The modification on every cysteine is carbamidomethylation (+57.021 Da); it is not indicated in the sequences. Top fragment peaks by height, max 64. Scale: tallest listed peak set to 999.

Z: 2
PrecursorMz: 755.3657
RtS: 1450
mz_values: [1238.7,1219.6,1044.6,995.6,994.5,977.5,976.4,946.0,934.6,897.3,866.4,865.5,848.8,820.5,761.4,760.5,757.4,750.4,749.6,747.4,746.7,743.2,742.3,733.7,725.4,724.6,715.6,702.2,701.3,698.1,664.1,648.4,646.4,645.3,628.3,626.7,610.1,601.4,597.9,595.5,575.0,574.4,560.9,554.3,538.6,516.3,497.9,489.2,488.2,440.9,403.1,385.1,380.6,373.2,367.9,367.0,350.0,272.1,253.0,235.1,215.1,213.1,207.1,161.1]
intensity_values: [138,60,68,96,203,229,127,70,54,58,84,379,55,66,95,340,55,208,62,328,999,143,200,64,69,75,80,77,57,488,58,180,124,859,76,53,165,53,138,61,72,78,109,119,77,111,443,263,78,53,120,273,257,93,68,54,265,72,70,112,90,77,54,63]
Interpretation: DVTSIPHN(deam)GCRPR, 99%
Modified residues: deamidation on N8
Molecular formula: C61H100N22O21S
Monoisotopic mass: 1508.7154 Da
Explained intensity: 61%
Source protein: Small ribosomal subunit protein uS11 (rpsK, A9W4R7)
Protein positions: 112-124
Taxon: Methylorubrum extorquens
Precursor neutral mass: 1508.717 Da
Residues the ladder does not order: P6-H7, G9-R11, P12-R13
Identified fragments: precursor-18(2+) at 746.7, y5 at 645.3, y12(2+) at 698.1, y8(2+) at 497.9, b8 at 865.5, y6 at 760.5, b4-18 at 385.1, y8-17 at 977.5, b7 at 750.4, y8 at 994.5, y11(2+) at 648.4, y10(2+) at 597.9, b11 at 1238.7, y5 13C at 646.4, b4 at 403.1, y9(2+) at 554.3, b5 at 516.3, y8 13C at 995.6, y6 13C at 761.4, b2 at 215.1, b8 13C at 866.4, a5 at 488.2, y5-17 at 628.3, y2 at 272.1, b6-18 at 595.5

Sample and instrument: This sample is of Methylorubrum extorquens PA1 origin. Experimental condition: strain: PA1; material: bacterial cells. Digestion was done with trypsin. The peptide ions were fragmented by HCD; the mass spectrometer was Orbitrap Fusion. The fragment scans are low resolution (about ±0.5 m/z).